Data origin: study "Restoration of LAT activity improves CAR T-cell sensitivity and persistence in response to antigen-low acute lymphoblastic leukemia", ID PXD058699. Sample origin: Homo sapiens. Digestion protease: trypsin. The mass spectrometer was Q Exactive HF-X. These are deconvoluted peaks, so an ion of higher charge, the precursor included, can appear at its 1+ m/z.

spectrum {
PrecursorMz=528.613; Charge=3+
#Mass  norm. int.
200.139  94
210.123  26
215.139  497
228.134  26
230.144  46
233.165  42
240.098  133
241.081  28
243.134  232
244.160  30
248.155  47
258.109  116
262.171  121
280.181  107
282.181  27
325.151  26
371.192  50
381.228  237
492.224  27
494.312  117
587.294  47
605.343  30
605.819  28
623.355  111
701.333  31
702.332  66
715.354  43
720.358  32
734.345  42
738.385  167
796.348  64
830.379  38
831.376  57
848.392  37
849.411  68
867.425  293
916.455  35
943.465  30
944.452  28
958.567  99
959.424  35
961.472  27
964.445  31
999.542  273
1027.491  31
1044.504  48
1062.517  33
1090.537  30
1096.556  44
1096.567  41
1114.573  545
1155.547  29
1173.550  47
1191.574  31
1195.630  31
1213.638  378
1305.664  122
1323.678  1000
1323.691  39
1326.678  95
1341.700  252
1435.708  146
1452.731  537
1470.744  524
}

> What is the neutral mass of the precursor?
1582.817 Da, calculated as (m/z − 1.00728) × 3.

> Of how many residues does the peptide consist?
The peptide is 13 residues long.

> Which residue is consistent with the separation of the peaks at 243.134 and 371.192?
The gap comes to 128.058. The residue that fits is glutamine (Q), residue mass 128.059.

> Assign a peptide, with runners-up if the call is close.
IEQVDK[Label:2H(4)]EDEITEK[Label:2H(4)], 0.99

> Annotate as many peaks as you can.
200.139 = int. QV-CO, 215.139 = a2, 228.134 = int. QV, 240.098 = int. EQ-H2O, 243.134 = b2, 248.155 = int. DK[Label:2H(4)], 258.109 = int. EQ, 262.171 = y2-H2O, 280.181 = y2, 371.192 = b3, 381.228 = y3, 492.224 = int. DK[Label:2H(4)]ED, 494.312 = y4, 605.343 = y5-H2O, 623.355 = y5, 738.385 = y6, 849.411 = y7-H2O, 867.425 = y7, 943.465 = b8-H2O, 944.452 = b8-NH3, 961.472 = b8, 999.542 = y8, 1096.556 = y9-H2O, 1114.573 = y9, 1195.630 = y10-H2O, 1213.638 = y10, 1323.691 = y11-H2O, 1341.700 = y11, 1452.731 = y12-H2O, 1470.744 = y12

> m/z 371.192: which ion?
m/z 371.192 = b3; the first 3 residues (IEQ), charge 1+.

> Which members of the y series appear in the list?
y2, y3, y4, y5, y6, y7, y8, y9, y10, y11 and y12.